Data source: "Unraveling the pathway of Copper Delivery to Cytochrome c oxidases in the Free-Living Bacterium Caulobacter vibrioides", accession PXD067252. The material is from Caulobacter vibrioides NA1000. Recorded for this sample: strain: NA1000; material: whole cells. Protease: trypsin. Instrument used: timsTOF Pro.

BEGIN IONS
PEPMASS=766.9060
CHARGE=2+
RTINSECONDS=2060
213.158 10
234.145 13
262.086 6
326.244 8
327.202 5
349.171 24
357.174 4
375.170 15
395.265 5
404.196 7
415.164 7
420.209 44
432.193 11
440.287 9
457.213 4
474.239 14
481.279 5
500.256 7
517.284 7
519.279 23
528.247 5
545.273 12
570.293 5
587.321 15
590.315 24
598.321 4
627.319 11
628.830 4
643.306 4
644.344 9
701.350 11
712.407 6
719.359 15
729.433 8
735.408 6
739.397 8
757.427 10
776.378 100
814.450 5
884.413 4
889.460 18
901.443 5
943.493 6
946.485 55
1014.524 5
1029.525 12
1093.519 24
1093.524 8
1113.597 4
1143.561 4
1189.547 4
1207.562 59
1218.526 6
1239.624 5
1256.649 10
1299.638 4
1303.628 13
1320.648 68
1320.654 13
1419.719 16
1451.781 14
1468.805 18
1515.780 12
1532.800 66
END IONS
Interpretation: IVLNM[Oxidation]GIGEAVADSK
Confidence: secure, 99%
Close rivals: none
Elemental formula: C65H113N17O23S
Share of listed intensity explained: 81%
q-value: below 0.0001
Ions assigned:
ion	m/z
b2	213.16
y2	234.15
NM[Oxidation] internal	262.09
b3	326.24
VLN internal	327.20
y3	349.17
GIGE internal	357.17
LNM[Oxidation] internal	375.17
y4	420.21
LNM[Oxidation]G internal	432.19
b4	440.29
VLNM[Oxidation] internal	474.24
y5	519.28
b5-17	570.29
b5	587.32
y6	590.32
b6-17	627.32
b6	644.34
y7-18	701.35
y7	719.36
a7	729.43
b7	757.43
y8	776.38
b8	814.45
y9	889.46
b9	943.49
y10	946.49
b10	1014.52
y11-64	1029.53
y11	1093.52
b11	1113.60
y12-64	1143.56
y12-18	1189.55
y12	1207.56
y13-64	1256.65
y13-17	1303.63
y13	1320.65
y14	1419.72
precursor	1532.80